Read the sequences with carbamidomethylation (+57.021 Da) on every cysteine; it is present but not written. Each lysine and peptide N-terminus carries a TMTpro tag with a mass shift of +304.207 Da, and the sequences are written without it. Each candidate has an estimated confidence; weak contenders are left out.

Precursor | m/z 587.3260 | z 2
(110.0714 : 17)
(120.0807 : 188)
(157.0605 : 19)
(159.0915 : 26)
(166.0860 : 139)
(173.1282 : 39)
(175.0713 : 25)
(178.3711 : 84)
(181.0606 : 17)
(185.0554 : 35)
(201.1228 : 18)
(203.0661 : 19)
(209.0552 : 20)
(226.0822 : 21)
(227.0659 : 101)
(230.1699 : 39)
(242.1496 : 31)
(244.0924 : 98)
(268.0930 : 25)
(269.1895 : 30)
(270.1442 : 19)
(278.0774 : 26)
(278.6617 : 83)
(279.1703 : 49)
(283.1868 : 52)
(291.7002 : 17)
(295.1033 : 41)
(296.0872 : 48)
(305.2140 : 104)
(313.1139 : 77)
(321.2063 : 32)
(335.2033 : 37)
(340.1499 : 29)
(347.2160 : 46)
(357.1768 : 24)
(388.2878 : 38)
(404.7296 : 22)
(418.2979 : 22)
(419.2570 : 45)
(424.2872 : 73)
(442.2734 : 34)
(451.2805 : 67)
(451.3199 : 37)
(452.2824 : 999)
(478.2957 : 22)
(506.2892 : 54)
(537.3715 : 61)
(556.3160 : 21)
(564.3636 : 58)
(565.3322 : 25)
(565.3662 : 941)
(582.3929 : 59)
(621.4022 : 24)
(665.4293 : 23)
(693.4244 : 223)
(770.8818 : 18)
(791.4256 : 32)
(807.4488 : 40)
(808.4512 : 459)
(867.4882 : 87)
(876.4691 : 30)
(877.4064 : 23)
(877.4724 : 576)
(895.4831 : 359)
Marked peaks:
120.08,imm F
166.09,y1
173.13,internal-SI-CO
175.07,internal-DS-CO
185.06,internal-DS-H2O
201.12,internal-SI
203.07,internal-DS
242.15,internal-IQ
244.09,internal-QD
279.17,y2
305.21,whole tag
357.18,internal-IQD
424.29,a1
452.28,b1
537.37,a2
565.37,b2
665.43,a3
693.42,b3
791.43,b4-NH3
808.45,b4
867.49,a5
877.47,b5-H2O
895.48,b5
Sequence: FIQDSIF
Estimated confidence: 99%
PTMs: only the fixed ones
Bond coverage: 6 of 6
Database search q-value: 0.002
Residues whose order the peaks leave open: none

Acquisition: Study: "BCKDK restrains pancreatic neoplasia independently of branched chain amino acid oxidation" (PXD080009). In terms of species, the sample is from Mus musculus. Proteins were proteolysed with trypsin. For these measurements the instrument was Orbitrap Fusion Lumos and fragmentation was done by HCD.